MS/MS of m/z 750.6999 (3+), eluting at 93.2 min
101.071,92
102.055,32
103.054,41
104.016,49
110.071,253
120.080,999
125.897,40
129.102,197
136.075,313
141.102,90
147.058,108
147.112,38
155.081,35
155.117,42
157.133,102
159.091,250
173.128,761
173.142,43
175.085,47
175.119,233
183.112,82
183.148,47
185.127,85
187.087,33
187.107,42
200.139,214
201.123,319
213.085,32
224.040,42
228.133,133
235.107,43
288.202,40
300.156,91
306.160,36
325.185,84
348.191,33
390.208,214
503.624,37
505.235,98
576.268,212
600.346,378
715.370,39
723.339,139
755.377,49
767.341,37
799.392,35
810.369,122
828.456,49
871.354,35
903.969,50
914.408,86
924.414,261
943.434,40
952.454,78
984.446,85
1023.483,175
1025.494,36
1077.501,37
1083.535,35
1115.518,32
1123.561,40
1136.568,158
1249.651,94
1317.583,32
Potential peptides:
1. SLFWENSHLLVNSFADNTR	confident, 99%
Elemental formula: C101H148N28O31
Calculated mass: 2249.0865 Da
Share of listed intensity explained: 59%
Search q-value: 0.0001
Protein: ADP-ribosyl cyclase/cyclic ADP-ribose hydrolase 2 (BST1, Q10588)
Position in protein: 106-124
Protein's organism: Homo sapiens
Stretches of unproven order: S1-L2, W4-H8, N17-T18
Fragment annotation: 102.055: imm(E), 110.071: imm(H), 120.080: imm(F), 159.091: imm(W), 173.128: a(2), 175.119: y(1), 183.112: b(2)-H2O, 201.123: b(2), 235.107: SF internal, 348.191: b(3), 390.208: y(3), 505.235: y(4), 576.268: y(5), 723.339: y(6), 755.377: b(13)-H2O²⁺, 810.369: y(7), 924.414: y(8), 943.434: y(16)-NH3²⁺, 1023.483: y(9), 1025.494: y(17)²⁺, 1136.568: y(10), 1249.651: y(11)

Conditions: Species listed for the study: Mycobacterium tuberculosis and Homo sapiens. Proteins digested by filter-aided sample preparation (FASP) with trypsin; shotgun LC-MS/MS on an Ultimate 3000 nano-LC coupled to a Q Exactive mass spectrometer, data-dependent acquisition. Recorded for this sample: extract: FASP tryptic digest. Digestion enzyme: trypsin. These are HCD spectra acquired on Q Exactive.